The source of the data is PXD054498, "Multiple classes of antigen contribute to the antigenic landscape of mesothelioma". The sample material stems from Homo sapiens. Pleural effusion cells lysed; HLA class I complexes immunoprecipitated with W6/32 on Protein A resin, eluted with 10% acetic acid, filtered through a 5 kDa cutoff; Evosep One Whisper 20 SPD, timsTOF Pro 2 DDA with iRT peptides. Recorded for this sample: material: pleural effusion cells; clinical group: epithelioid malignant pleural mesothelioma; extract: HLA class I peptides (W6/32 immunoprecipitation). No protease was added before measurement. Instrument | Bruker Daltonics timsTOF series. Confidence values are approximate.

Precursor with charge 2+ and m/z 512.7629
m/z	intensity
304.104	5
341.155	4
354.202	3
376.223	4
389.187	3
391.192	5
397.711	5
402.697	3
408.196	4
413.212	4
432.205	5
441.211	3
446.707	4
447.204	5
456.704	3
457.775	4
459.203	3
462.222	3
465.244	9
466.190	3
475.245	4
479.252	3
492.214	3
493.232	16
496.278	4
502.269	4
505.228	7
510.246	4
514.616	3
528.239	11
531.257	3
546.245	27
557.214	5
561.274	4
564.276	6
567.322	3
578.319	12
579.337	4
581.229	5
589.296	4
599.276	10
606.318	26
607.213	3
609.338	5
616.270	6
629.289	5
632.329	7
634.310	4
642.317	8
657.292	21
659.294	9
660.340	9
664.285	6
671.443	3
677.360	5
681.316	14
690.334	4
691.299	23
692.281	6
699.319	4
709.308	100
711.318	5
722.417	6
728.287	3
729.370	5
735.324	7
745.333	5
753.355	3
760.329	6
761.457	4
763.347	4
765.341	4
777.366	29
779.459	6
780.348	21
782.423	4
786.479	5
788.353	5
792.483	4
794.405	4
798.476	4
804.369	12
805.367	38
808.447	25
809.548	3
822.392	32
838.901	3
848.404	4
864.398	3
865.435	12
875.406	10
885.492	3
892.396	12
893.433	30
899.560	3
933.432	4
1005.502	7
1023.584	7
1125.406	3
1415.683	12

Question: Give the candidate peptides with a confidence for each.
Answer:
1. SESKNYIAL: near certain

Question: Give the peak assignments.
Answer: 709.308 [b6]; 805.367 [b7-NH3]; 822.392 [b7]; 893.433 [b8]; 546.245 [b5]; 808.447 [y7]; 691.299 [b6-H2O]; 493.232 [int SKNY]; 681.316 [a6]; 865.435 [a8]; 528.239 [b5-H2O]; 875.406 [b8-H2O]; 692.281 [b6-NH3]; 432.205 [b4]; 391.192 [int NYI]; 794.405 [a7]; 402.697 [b7-H2O++]

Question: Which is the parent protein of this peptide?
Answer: Wolframin (WFS1, O76024), residues 236 to 244.

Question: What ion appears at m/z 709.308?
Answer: Ion: b6. m/z: 709.308. Corresponds to the first 6 residues (SESKNY), charge 1+.

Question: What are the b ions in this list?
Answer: b4, b5, b6, b7 and b8.